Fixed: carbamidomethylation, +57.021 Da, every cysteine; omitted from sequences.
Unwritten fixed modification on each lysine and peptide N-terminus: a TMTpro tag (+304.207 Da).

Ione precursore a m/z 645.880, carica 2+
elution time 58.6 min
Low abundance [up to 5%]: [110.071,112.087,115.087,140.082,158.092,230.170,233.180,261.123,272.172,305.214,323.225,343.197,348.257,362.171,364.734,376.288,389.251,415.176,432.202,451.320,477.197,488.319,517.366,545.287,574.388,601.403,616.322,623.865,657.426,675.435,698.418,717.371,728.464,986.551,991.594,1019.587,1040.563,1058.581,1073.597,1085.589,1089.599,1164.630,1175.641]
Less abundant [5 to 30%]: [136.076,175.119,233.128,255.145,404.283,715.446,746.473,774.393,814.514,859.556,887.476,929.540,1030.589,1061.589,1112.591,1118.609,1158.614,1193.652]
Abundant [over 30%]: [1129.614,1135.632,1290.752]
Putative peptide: VLGTALCPR [99%]
PTMs: only the fixed ones
Theoretical neutral mass: 1289.7450 Da
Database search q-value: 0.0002
Precursor neutral mass: 1289.745 Da
Ion assignments:
R-NH3 immonium	112.09
y1-NH3	158.09
y1	175.12
y2-NH3	255.15
y2	272.17
tag ion	305.21
a1	376.29
b1	404.28
y3-NH3	415.18
y3	432.20
b2	517.37
y4	545.29
b3	574.39
y5	616.32
b4-H2O	657.43
b4	675.44
y6	717.37
b5-H2O	728.46
b5	746.47
y7	774.39
b6	859.56
y8	887.48
a7	991.59
b7	1019.59
parent	1290.75

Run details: The specimen is from Rattus norvegicus. Sample conditions: material: hippocampus; time: young adult (8 weeks old at start); tmt mix: ethanol gavage and water gavage rats; fraction: 16. The peptides result from digestion with trypsin. These spectra were measured on Q Exactive HF.